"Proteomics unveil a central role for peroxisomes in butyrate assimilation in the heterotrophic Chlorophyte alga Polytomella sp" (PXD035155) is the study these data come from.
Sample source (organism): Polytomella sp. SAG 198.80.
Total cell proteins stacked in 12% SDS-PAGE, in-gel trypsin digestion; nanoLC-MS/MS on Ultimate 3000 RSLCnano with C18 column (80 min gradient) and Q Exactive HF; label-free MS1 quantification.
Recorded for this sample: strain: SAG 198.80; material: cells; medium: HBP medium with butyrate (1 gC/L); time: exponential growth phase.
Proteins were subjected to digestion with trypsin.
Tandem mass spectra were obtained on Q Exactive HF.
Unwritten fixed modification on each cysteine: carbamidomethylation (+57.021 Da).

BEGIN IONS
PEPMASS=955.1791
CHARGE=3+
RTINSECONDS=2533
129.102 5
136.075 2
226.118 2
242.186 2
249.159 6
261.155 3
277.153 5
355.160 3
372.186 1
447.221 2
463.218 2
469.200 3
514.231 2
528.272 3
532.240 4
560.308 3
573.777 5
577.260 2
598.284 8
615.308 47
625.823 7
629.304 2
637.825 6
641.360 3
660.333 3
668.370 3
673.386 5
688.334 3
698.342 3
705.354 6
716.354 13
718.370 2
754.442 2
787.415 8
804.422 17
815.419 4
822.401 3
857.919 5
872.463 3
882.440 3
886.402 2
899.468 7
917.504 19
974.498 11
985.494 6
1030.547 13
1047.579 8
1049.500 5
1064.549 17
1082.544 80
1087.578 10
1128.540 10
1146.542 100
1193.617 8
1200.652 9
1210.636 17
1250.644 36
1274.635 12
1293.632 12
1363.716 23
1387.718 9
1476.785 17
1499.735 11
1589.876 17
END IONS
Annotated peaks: y1-H2O+ 129.102, Y immonium 136.075, internal-PGA 226.118, internal-LK 242.186, a2+ 249.159, y2+ 261.155, b2+ 277.153, internal-PGAE 355.160, y3-H2O+ 372.186, internal-LFEG 447.221, b4+ 463.218, internal-PGAEN 469.200, internal-PSM[+15.9949]VT 532.240, y11++ 573.777, b5+ 577.260, y6-NH3+ 598.284, y6+ 615.308, b11++ 625.823, y12-NH3++ 629.304, y12++ 637.825, b6-NH3+ 688.334, y7-H2O+ 698.342, b6+ 705.354, y7+ 716.354, b7+ 804.422, y8+ 815.419, b8+ 917.504, y10-CH4SO+ 985.494, y19++ 1030.547, y11-CH4SO+ 1082.544, y11-H2O+ 1128.540, y11+ 1146.542, b10+ 1193.617, y12-CH4SO+ 1210.636, b11+ 1250.644, y12+ 1274.635, b12+ 1363.716, y13+ 1387.718, b14+ 1589.876
Possible sequences:
1) YLADNKVLFEGILLKPSM[+15.9949]VTPGAENK (confidence 99%)
Modifications: oxidation on M18
Monoisotopic mass: 2862.5201 Da
Share of listed intensity explained: 77%
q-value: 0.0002
Source protein: Fructose-bisphosphate aldolase (PPAR00522_LOCUS4779, A0A7S0USX9)
Position in protein: 75-100
Observed mass: 2862.515 Da